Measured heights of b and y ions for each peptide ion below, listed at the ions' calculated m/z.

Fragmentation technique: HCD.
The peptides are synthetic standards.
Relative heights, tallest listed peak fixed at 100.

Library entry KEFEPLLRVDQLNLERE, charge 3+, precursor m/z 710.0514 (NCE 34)
148.060 3 y1
258.145 13 b2
304.162 15 y2
405.213 6 b3
433.204 3 y3
507.293 1 b8++
534.256 6 b4
546.288 3 y4
614.340 5 b10++
636.339 3 y10++
660.331 6 y5
678.370 1 b11++
692.881 3 y11++
734.912 1 b12++
749.423 3 y12++
773.415 5 y6
797.949 100 y13++
862.471 21 y14++
901.474 17 y7
936.005 82 y15++
1000.526 52 y16++
1016.501 3 y8
1115.569 2 y9

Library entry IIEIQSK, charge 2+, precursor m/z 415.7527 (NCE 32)
147.113 9 y1
227.175 24 b2
234.145 48 y2
356.218 10 b3
359.211 2 y6++
362.203 40 y3
475.287 40 y4
604.330 100 y5
717.414 41 y6

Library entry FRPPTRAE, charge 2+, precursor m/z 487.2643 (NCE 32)
148.060 4 y1
219.098 3 y2
287.153 65 y5++
304.177 35 b2
335.680 23 y6++
378.219 9 b6++
413.738 4 b7++
573.299 8 y5
599.330 2 b5
670.352 100 y6

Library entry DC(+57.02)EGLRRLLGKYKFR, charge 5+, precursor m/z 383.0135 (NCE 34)
175.119 37 y1
225.645 7 y3++
276.065 4 b2
307.176 20 y4++
322.187 100 y2
371.224 3 y5++
394.249 4 y9+++
399.735 13 y6++
450.282 67 y3
456.277 7 y7++
502.984 5 y12+++
512.819 14 y8++
545.998 5 y13+++
613.346 18 y4
798.462 2 y6

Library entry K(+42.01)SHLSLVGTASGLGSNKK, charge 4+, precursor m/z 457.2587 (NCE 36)
147.113 25 y1
216.134 2 y6+++
258.145 14 b2
275.208 14 y2
298.164 22 b5++
323.698 9 y6++
352.208 12 y7++
354.706 3 b6++
389.251 11 y3
395.204 42 b3
395.725 29 y8++
404.240 5 b7++
431.243 22 y9++
476.283 20 y4
481.767 5 y10++
508.288 27 b4
510.278 28 y11++
533.304 100 y5
559.812 4 y12++
595.320 66 b5
646.388 22 y6
703.410 57 y7
708.404 64 b6
790.442 75 y8
807.472 16 b7
861.479 33 y9
864.494 13 b8
1019.548 11 y11

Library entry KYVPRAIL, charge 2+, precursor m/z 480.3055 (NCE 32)
132.102 3 y1
292.166 6 b2
322.698 1 b5++
358.216 1 b6++
391.234 8 b3
414.758 2 b7++
569.377 77 y5
668.445 70 y6
828.509 1 b7
831.509 100 y7